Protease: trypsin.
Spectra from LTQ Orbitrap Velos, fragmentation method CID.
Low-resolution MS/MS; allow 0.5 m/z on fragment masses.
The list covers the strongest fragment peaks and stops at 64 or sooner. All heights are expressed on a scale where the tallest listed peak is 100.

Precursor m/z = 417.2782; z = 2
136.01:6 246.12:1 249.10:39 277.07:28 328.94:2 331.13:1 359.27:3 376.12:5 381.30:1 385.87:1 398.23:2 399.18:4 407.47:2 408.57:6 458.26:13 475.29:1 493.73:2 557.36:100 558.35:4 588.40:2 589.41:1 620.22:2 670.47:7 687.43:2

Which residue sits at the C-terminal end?
K = lysine.

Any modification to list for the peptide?
The answer is no.

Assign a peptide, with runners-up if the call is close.
YLVVLVK - 99%

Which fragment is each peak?
y2 (246.12), y3 (359.27), y4 (458.26), y5 (557.36), y6 (670.47), b2 (277.07), b3 (376.12), b4 (475.29), b6 (687.43), a2 (249.10), y5 M+1 (558.35)

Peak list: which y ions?
y2, y3, y4, y5 and y6.

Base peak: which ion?
That peak, m/z 557.36, is y5: the last 5 residues (VVLVK), charge 1+.